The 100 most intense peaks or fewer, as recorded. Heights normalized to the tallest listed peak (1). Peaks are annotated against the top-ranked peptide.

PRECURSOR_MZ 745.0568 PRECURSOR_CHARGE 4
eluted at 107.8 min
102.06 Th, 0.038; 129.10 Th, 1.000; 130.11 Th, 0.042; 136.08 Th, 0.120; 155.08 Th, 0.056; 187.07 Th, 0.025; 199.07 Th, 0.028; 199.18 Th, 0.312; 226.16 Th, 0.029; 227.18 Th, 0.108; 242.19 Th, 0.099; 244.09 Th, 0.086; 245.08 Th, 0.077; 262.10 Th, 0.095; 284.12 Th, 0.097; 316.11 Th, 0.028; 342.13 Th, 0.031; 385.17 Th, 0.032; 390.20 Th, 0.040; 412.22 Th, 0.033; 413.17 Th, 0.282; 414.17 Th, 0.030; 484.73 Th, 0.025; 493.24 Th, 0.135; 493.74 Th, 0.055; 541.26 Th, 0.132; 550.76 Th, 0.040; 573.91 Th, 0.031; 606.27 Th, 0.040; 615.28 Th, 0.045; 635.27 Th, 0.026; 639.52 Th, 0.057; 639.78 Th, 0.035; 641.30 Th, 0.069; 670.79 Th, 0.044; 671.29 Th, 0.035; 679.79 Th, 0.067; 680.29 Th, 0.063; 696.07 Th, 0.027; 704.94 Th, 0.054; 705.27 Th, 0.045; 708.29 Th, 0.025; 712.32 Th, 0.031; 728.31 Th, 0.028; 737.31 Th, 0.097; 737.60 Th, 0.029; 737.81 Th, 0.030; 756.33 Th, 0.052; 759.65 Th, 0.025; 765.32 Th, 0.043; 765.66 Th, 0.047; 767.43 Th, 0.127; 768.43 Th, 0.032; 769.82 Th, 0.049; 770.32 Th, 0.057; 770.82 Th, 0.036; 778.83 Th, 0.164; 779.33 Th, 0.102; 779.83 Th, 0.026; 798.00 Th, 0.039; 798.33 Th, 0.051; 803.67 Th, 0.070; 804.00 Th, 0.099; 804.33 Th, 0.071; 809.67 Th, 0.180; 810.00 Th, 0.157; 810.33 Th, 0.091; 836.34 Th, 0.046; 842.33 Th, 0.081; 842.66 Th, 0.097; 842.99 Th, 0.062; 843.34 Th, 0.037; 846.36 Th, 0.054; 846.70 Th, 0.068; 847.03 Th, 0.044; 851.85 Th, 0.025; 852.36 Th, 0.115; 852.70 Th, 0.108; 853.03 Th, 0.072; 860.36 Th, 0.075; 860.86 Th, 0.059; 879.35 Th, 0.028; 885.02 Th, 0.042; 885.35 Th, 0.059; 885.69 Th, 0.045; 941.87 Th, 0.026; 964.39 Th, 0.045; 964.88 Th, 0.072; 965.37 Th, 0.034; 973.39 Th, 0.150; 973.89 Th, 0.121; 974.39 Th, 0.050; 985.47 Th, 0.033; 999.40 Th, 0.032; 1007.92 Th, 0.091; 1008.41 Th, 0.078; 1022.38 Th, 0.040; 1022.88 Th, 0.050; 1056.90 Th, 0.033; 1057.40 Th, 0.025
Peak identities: 102.06 -> imm. E, 136.08 -> imm. Y, 199.18 -> a2, 227.18 -> b2, 244.09 -> y2-18, 245.08 -> y2-17, 262.10 -> y2, 284.12 -> internal PGE, 316.11 -> internal GEE, 390.20 -> y3, 412.22 -> internal KPGE, 413.17 -> internal PGEE, 414.17 -> internal PGEE iso1, 484.73 -> y8-17^2+, 493.24 -> y8^2+, 493.74 -> y8^2+ iso1, 550.76 -> y9^2+, 606.27 -> y10-18^2+, 615.28 -> y10^2+, 641.30 -> y5, 670.79 -> y11-18^2+, 671.29 -> y11-18^2+ iso1, 679.79 -> y11^2+, 680.29 -> y11^2+ iso1, 728.31 -> y12-18^2+, 737.31 -> y12^2+, 737.60 -> y17^3+, 737.81 -> y12^2+ iso1, 756.33 -> y6, 767.43 -> b7, 768.43 -> b7 iso1, 778.83 -> y13-98^2+, 779.33 -> y13-98^2+ iso1, 779.83 -> y13-98^2+ iso2, 860.36 -> y14-98^2+, 860.86 -> y14-98^2+ iso1, 964.88 -> y15-18^2+, 965.37 -> y15-18^2+ iso1, 985.47 -> y8, 1056.90 -> y17-98^2+, 1057.40 -> y17-98^2+ iso1
Top hit: LLKPGEEPS(+79.97)EYT(+79.97)DEEDTKDHNKQD
Confidence in the match: 95%
PTMs: phosphorylation on S9 and phosphorylation on T12; Molecular formula: C118H183N31O55P2; Error: +1.0 ppm; Intensity explained: 40%; Bonds covered: 11 of 23; Species: Homo sapiens

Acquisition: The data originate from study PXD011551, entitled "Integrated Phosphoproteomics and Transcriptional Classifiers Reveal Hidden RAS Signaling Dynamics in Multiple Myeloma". The sample analysed here came from Homo sapiens. Conditions of this sample: health: multiple myeloma; strain: MM.1S; extract: phosphopeptide enrichment (Fe3+-IMAC). The peptides come from proteins digested with trypsin. Acquisition details: instrument Q Exactive Plus, fragmentation HCD.